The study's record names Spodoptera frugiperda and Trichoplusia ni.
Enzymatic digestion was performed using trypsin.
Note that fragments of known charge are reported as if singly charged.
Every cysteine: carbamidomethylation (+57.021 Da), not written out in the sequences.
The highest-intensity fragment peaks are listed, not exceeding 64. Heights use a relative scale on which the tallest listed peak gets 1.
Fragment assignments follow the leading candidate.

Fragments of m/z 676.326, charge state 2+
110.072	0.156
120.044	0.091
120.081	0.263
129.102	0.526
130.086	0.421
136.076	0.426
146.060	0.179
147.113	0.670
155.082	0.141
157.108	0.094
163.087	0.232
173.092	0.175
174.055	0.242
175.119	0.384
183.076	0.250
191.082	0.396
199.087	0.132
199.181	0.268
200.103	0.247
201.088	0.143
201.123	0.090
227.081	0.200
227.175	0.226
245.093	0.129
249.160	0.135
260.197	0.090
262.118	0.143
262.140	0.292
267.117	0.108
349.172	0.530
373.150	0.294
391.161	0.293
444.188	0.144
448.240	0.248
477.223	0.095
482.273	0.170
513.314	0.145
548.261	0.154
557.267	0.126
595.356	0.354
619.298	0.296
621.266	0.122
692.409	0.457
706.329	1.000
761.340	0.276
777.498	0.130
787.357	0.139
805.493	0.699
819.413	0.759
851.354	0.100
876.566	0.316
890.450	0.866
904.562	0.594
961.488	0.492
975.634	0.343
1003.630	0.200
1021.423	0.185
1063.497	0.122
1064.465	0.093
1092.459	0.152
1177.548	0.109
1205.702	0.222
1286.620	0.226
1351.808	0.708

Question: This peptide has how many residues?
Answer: 13 residues.

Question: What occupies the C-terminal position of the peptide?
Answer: Arginine [R].

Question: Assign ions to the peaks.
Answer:
175.119 y1
477.223 y4
548.261 y5
619.298 y6
706.329 y7
819.413 y8
890.450 y9
961.488 y10
201.088 b2
391.161 b3
157.108 y1-H2O
183.076 b2-H2O
373.150 b3-H2O
444.188 b4-H2O
173.092 a2

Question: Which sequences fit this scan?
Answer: EAW(+3.99)AALSAACAAR (fairly high, 90%)